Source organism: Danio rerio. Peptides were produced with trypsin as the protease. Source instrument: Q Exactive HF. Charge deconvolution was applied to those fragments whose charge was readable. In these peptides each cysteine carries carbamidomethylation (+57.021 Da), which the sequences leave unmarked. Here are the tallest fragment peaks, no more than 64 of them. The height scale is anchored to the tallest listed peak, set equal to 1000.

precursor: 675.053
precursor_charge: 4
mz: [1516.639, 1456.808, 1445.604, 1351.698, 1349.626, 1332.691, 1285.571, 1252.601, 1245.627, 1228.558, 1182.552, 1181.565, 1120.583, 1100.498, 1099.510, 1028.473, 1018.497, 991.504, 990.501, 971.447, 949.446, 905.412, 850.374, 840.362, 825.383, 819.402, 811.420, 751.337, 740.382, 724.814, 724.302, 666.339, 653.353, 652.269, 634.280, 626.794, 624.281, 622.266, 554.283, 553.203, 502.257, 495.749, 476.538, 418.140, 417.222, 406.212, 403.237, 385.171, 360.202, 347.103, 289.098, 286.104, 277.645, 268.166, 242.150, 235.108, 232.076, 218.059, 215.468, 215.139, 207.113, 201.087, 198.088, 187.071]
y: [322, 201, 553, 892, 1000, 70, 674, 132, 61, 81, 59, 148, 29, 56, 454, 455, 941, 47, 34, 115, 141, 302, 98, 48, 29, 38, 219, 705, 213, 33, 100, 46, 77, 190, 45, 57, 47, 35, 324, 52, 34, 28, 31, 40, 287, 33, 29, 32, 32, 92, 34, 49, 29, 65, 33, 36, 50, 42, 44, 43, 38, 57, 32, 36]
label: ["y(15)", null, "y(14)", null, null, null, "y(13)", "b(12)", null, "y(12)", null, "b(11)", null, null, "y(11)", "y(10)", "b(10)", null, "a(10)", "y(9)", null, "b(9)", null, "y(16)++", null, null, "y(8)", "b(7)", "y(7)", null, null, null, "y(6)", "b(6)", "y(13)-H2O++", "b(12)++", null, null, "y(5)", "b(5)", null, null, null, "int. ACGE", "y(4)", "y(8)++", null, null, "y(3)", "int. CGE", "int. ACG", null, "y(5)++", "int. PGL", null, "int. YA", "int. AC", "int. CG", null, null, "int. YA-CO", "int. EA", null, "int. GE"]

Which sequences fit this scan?
#1 DGQDHVVPGLYACGEAGCASVHGANR	near certain

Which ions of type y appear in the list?
y3, y4, y5, y6, y7, y8, y9, y10, y11, y12, y13, y14, y15 and y16.

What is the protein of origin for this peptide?
Succinate dehydrogenase [ubiquinone] flavoprotein subunit, mitochondrial (sdha, Q7ZVF3), residues 423 to 448.

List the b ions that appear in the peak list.
b5, b6, b7, b9, b10, b11 and b12.

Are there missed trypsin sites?
Count: 0.